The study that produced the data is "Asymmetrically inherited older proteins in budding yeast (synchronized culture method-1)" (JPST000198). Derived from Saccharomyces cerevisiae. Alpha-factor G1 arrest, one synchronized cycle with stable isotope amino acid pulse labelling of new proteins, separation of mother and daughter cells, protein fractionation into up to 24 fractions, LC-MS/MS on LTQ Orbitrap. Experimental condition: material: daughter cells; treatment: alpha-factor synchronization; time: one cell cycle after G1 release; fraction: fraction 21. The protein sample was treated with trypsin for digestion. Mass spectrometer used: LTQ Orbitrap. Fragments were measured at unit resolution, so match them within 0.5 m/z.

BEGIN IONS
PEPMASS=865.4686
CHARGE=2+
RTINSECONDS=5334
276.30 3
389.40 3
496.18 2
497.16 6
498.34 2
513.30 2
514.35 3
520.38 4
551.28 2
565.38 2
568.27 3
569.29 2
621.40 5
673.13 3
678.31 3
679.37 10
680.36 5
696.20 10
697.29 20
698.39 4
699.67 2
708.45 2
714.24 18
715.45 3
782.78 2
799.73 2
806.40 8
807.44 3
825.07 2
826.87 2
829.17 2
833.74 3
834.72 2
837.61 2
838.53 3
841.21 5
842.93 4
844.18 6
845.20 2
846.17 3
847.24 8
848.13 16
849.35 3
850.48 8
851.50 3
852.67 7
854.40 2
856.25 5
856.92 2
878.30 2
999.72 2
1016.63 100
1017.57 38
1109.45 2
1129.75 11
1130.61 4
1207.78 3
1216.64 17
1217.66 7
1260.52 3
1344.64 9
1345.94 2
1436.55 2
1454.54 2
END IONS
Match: SNLAQSLPINATMITR - 0.99
PTMs: none | Theoretical neutral mass: 1728.9193 Da | Mass error: +2.0 ppm | Share of listed intensity explained: 65% | Bond coverage: 10 of 15 | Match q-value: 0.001 | Source protein: Probable phospholipase YOR022C, mitochondrial (YOR022C, Q12204) | Taxon: Saccharomyces cerevisiae | Precursor neutral mass: 1728.923 Da
Peak labels:
mz,ion
1016.63,y9
1017.57,y9 iso1
697.29,b7-NH3
714.24,b7
1216.64,y11
1129.75,y10
696.20,b7-H2O
1344.64,y12
806.40,y7
1217.66,y11 iso1
497.16,b5-NH3
621.40,y5
1130.61,y10 iso1
698.39,b7-NH3 iso1
520.38,y4
514.35,b5
389.40,y3
807.44,y7 iso1
276.30,y2
673.13,y12^2
1109.45,b11
708.45,y13^2
498.34,b5-NH3 iso1
496.18,b5-H2O